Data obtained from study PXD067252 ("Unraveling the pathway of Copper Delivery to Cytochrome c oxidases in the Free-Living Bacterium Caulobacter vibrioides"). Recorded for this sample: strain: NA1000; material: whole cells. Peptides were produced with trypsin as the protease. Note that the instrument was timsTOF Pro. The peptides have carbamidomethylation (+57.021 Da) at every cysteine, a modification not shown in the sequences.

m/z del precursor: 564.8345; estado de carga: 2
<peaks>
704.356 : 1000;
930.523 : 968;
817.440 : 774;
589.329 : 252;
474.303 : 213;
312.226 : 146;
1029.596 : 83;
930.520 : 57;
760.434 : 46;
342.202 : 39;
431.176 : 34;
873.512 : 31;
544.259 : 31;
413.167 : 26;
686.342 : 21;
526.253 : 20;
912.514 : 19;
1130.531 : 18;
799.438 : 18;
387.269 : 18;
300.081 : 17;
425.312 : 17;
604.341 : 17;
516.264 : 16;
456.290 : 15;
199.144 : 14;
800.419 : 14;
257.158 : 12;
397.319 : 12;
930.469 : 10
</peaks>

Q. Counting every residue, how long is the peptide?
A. 10 residues long.

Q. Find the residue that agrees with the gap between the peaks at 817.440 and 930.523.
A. Gap 113.083: leucine or isoleucine (L/I), residue mass 113.084.

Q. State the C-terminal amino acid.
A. Residue: arginine (R).

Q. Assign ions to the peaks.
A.
387.269 y(3) +IVR
474.303 y(4) +S
589.329 y(5) +D
704.356 y(6) +D
817.440 y(7) +I
930.523 y(8) +L
1029.596 y(9) +V
199.144 b(2) +VV
312.226 b(3) +L
425.312 b(4) +I
257.158 y(2)-NH3
456.290 y(4)-H2O
686.342 y(6)-H2O
800.419 y(7)-NH3
912.514 y(8)-H2O
397.319 a(4)
342.202 int LID
431.176 int IDDS

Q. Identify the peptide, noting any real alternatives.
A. VVLIDDSIVR
Reliability: 99%

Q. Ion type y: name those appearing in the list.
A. y3, y4, y5, y6, y7, y8 and y9.